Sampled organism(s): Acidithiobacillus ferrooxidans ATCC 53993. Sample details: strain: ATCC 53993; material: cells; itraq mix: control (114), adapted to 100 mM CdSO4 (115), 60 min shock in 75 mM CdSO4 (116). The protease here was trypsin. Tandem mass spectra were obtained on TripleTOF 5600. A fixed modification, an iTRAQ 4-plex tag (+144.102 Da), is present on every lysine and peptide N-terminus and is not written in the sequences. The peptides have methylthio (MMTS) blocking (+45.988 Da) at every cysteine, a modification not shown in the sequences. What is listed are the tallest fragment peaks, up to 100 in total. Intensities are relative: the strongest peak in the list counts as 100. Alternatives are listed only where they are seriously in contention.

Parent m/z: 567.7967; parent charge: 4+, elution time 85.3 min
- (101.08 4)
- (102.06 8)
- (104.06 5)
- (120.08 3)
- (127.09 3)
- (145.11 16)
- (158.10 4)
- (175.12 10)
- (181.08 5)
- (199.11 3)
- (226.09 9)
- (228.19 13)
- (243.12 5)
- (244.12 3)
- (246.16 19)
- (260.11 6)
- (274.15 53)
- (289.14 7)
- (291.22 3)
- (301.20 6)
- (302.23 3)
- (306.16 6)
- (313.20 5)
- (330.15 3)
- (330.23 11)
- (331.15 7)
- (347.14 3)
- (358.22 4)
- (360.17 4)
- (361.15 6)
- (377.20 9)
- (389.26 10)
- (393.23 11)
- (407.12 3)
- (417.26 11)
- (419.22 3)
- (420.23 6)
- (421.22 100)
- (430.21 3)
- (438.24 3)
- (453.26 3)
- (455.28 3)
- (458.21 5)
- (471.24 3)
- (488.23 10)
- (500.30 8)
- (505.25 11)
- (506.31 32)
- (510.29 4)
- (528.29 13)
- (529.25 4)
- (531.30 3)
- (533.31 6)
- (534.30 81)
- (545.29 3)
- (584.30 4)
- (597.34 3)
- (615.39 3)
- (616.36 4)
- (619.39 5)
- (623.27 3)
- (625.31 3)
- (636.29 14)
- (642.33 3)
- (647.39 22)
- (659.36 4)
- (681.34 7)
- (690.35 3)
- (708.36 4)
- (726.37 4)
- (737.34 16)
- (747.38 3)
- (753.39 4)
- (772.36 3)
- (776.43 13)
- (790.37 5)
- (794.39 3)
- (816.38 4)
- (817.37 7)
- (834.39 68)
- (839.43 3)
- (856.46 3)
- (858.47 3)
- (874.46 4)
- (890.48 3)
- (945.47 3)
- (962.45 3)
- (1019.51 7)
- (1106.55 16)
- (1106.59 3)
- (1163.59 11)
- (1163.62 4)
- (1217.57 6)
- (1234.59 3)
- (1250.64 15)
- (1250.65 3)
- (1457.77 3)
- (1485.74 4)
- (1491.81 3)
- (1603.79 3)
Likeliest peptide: EFILENQSGKPTMQAMR
P(correct): 99%
Modified residues: only the fixed ones
Theoretical neutral mass: 2267.1646 Da
Error: -3.0 ppm
Backbone bonds with an ion: 16 of 16
Protein's organism: Acidithiobacillus ferrooxidans
Measured neutral mass: 2267.158 Da
Matched peaks:
y1	175.12
y2	306.16
y3	377.20
y4	505.25
y5	636.29
y6	737.34
y7	834.39
y8	1106.59
y9	1163.62
y10	1250.65
b1	274.15
b2	421.22
b3	534.30
b4	647.39
b5	776.43
b6	890.48
y2-NH3	289.14
y3-NH3	360.17
y4-NH3	488.23
y7-H2O	816.38
y7-NH3	817.37
y8-NH3²⁺	545.29
y11-NH3²⁺	681.34
y13-H2O	1603.79
a1	246.16
a2	393.23
a3	506.31
a4	619.39
int MQ	260.11
int PTM	330.15
int GK	330.23
int MQA	331.15
int SGK	417.26
int PTMQ	458.21
immonium F	120.08